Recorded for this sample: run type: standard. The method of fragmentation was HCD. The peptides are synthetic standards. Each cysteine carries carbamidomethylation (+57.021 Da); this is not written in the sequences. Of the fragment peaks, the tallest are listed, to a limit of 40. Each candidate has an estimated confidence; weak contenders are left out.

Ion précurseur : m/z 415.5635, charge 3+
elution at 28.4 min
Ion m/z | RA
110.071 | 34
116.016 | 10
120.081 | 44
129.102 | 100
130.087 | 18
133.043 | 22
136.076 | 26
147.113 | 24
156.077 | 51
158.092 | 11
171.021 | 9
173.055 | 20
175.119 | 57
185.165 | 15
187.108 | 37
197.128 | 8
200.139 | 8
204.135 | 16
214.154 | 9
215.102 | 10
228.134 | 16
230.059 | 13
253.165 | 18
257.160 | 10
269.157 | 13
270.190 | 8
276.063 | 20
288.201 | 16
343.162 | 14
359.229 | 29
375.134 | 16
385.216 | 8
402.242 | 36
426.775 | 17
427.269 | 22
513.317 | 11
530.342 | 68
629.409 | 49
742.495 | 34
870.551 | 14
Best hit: CDVQLVKNLR
P(correct): 99%
Close rivals: nothing close
Formula: C52H93N17O16S
Bond coverage: 8 of 9
Measured neutral mass: 1243.669 Da
Residues whose order the peaks leave open: C1-D2
Ions assigned: {"y1": 175.119, "y2": 288.201, "y3": 402.242, "y4": 530.342, "y5": 629.409, "y6": 742.495, "y7": 870.551, "b2": 276.063, "b3": 375.134, "y1-NH3": 158.092, "y2-H2O": 270.190, "y3-NH3": 385.216, "y4-NH3": 513.317, "y4-NH3^2": 257.160, "y7-NH3^2": 427.269, "a1": 133.043, "int. DV-CO": 187.108, "int. VQ-CO": 200.139, "int. DV": 215.102, "int. VQ": 228.134, "int. DVQ": 343.162}